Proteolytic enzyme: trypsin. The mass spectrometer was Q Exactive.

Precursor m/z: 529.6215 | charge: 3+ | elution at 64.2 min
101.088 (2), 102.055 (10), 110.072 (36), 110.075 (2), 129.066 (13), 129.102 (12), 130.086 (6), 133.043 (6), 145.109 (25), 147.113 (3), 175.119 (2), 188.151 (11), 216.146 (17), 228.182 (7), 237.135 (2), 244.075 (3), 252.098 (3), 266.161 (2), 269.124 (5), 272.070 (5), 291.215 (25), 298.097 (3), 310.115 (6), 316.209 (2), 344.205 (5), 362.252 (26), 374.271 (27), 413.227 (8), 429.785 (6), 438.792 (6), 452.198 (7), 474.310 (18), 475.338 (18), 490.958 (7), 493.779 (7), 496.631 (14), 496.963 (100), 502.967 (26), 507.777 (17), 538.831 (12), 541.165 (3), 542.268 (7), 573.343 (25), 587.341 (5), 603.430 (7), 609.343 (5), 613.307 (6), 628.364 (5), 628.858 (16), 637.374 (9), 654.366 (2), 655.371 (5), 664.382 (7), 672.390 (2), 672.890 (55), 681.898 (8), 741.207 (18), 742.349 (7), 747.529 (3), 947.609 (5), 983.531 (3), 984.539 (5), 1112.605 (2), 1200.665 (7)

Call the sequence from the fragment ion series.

Precursor: m/z 529.6215; charge: 3+; neutral mass: 1585.843 Da.

Stepping through the y ions from the C-terminus, beginning from water plus a proton (19.018):
y1 291.215: +272.197 = K(+144.10)
y2 362.252: +71.037 = A
y3 475.338: +113.086 = L/I
y4 747.529: +272.191 = K(+144.10)
y6 947.609: +200.080 = a mass that would fit A + E
Mass difference, last y ion to MH+: 639.24 = unidentified residues

Stepping through the b ions from the N-terminus, beginning from a proton (1.007):
b1 216.146: +215.139 = A with the terminal +144.10
b2 344.205: +128.059 = Q

From b 344.205, y 947.609 and the neutral mass: 296.04 = unidentified residues

The steps fix [iTRAQ4plex]-AQ[gap 296.04][gap 200.080]K[iTRAQ4plex]LAK[iTRAQ4plex], where a mass stands for residues that they leave open. Any L could be I.

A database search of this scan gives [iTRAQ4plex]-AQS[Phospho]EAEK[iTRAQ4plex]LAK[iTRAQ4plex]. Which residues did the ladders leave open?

S[Phospho]E accounts for the 296.04 gap (calc. 296.041).
AE accounts for the 200.080 gap (calc. 200.080).
Calculated mass 1585.844 Da; observed 1585.843 Da.

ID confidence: secure
Matched peaks: 291.215 y1, 362.252 y2, 475.338 y3, 747.529 y4, 374.271 y4²⁺, 438.792 y5²⁺, 947.609 y6, 474.310 y6²⁺, 538.831 y7²⁺, 216.146 b1, 344.205 b2, 613.307 b8²⁺, 429.785 y5-H2O²⁺, 573.343 y8-H3PO4²⁺, 637.374 y9-H3PO4²⁺, 413.227 b3-H3PO4, 542.268 b4-H3PO4, 742.349 b6-H3PO4, 507.777 b7-H3PO4²⁺, 188.151 a1, 316.209 a2, 496.963 prec-H3PO4³⁺, 102.055 immonium E, 145.109 cleaved tag